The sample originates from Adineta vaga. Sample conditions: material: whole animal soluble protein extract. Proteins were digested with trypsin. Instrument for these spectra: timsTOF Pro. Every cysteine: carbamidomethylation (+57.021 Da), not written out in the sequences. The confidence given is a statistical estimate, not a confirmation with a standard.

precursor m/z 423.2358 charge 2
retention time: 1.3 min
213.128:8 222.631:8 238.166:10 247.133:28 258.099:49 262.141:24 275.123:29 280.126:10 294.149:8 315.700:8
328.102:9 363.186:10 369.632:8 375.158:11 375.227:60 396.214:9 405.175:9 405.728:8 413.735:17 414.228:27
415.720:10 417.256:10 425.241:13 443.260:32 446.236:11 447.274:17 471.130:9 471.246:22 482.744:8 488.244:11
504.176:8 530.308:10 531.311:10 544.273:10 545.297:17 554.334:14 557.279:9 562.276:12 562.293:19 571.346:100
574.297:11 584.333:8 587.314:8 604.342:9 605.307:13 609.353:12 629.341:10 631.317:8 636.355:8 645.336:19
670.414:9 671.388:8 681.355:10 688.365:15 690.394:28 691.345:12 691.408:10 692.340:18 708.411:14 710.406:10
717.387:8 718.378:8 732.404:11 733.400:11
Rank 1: HHPVIDK - tentative
Neutral mass: 844.457 Da
Annotated peaks: 262.141 (y2); 375.227 (y3); 571.346 (y5); 708.411 (y6); 275.123 (b2); 471.246 (b4); 584.333 (b5); 690.394 (y6-18); 681.355 (b6-18); 247.133 (a2); 414.228 (precursor-18^2); 425.241 (PVID internal); 447.274 (HPVI internal)